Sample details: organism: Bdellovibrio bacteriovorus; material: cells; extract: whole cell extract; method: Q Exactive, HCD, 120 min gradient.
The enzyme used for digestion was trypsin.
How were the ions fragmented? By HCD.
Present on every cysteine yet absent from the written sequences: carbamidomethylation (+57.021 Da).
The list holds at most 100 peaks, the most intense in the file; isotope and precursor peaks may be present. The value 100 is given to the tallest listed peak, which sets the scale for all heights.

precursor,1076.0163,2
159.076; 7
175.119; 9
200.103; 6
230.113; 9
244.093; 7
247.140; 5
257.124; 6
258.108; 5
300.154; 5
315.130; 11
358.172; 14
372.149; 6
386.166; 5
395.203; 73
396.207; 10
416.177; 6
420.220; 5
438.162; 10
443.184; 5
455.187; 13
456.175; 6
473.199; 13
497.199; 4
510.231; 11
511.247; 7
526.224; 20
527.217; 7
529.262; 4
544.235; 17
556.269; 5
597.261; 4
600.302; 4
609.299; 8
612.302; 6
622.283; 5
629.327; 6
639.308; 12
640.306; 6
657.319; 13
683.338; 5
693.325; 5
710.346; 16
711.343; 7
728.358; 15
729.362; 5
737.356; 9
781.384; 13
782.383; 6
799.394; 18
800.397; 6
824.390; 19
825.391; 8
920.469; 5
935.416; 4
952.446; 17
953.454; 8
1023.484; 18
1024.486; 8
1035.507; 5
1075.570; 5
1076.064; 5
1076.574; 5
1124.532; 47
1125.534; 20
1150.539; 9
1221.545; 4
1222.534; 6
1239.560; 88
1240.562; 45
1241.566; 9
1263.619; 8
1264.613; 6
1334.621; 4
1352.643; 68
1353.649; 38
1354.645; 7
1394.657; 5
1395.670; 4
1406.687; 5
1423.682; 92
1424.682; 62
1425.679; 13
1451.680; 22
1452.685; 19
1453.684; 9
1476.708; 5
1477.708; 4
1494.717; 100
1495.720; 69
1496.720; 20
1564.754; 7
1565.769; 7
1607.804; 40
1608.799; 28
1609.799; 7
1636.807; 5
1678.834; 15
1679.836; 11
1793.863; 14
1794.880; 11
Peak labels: y14 = 1494.72 | y13 = 1423.68 | y11 = 1239.56 | y3 = 395.20 | y14+i = 1495.72 | y12 = 1352.64 | y13+i = 1424.68 | y10 = 1124.53 | y11+i = 1240.56 | y15 = 1607.80 | y12+i = 1353.65 | y15+i = 1608.80 | y10+i = 1125.53 | b6-H2O = 526.22 | y14+2i = 1496.72 | y7 = 824.39 | y9 = 1023.48 | b9 = 799.39 | y8 = 952.45 | b6 = 544.24 | b8-H2O = 710.35 | y16 = 1678.83 | b8 = 728.36 | b4 = 358.17 | y17 = 1793.86 | y13+2i = 1425.68 | b7 = 657.32 | b9-H2O = 781.38 | b5-H2O = 455.19 | b5 = 473.20 | b7-H2O = 639.31 | internal AQD = 315.13 | y16+i = 1679.84 | y17+i = 1794.88 | y4 = 510.23 | y3+i = 396.21 | y1 = 175.12 | b3 = 230.11 | y11+2i = 1241.57 | y6 = 737.36 | y5 = 609.30 | y9+i = 1024.49 | y7+i = 825.39 | y8+i = 953.45 | y12+2i = 1354.65 | b8-H2O+i = 711.34 | internal QD = 244.09 | y15+2i = 1609.80 | b2 = 159.08 | b9-H2O+i = 782.38 | b5-NH3 = 456.18 | internal GAQ = 257.12 | b7-H2O+i = 640.31 | a7 = 629.33 | internal AQ = 200.10 | y11-NH3 = 1222.53 | internal GAQD = 372.15 | b9+i = 800.40 | internal DTAQ = 416.18 | b8+i = 729.36 | y14-H2O = 1476.71 | internal DAL = 300.15 | internal AQDA = 386.17 | y14-H2O+i = 1477.71 | y8-NH3 = 935.42 | y11-H2O = 1221.55 | y12-H2O = 1334.62
ID: TGAQDALAAIDTAQSQVN[Deamidated]GYR
Probability: 99%
Mods: deamidation on N18
Chemical formula: C89H143N27O35
Intensity explained: 86%
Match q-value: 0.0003
Stretches of unproven order: T1-G2, G19-Y20